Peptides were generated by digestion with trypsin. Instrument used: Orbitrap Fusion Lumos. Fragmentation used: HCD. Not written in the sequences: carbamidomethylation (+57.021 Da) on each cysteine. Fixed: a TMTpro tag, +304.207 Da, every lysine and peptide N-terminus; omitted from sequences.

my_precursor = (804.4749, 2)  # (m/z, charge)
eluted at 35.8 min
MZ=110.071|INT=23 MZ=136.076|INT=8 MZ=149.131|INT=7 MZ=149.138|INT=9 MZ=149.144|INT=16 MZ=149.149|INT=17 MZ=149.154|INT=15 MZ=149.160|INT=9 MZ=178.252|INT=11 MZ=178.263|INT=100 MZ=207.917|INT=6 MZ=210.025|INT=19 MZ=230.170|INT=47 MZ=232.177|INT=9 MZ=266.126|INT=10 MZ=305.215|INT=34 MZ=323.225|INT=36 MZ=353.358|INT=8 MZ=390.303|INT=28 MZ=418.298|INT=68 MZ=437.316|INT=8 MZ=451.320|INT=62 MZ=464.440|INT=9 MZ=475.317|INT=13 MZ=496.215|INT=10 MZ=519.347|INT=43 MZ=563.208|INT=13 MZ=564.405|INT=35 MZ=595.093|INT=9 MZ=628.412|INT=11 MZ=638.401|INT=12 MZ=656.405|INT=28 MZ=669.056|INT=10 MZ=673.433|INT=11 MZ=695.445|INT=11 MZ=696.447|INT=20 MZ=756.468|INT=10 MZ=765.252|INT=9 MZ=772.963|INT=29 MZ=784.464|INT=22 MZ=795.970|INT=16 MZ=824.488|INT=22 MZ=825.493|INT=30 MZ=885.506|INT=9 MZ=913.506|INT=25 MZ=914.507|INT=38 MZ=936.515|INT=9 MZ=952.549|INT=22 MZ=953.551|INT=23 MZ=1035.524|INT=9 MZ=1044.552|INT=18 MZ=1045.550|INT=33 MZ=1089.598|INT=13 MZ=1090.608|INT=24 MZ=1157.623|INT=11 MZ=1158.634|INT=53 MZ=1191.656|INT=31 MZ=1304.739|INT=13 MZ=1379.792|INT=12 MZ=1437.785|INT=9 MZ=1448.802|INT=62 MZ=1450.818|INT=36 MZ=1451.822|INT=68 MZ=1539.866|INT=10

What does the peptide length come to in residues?
Residues: 8.

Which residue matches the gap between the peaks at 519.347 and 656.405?
Subtraction gives 137.058, which matches the residue mass of histidine (H) (137.059).

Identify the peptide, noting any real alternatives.
- ITHQEMIK [99%]

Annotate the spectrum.
y1	451.320
y2	564.405
y3	695.445
y4	824.488
y5	952.549
y6	1089.598
b1	418.298
b2	519.347
b3	656.405
b4	784.464
b5	913.506
b6	1044.552
b7	1157.623
b3-H2O	638.401
a1	390.303
a3	628.412
a4	756.468
a5	885.506
p-NH3++	795.970
THQE internal	496.215
immonium H	110.071
whole tag	305.215
y5 iso1	953.551

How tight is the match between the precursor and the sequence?
With a calculated m/z of 804.4754, the error comes to -0.6 ppm.

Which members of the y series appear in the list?
y1, y2, y3, y4, y5 and y6.

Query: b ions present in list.
b1, b2, b3, b4, b5, b6 and b7.

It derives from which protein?
Methylthioribulose-1-phosphate dehydratase (Apip, Q9WVQ5), residues 134 to 141.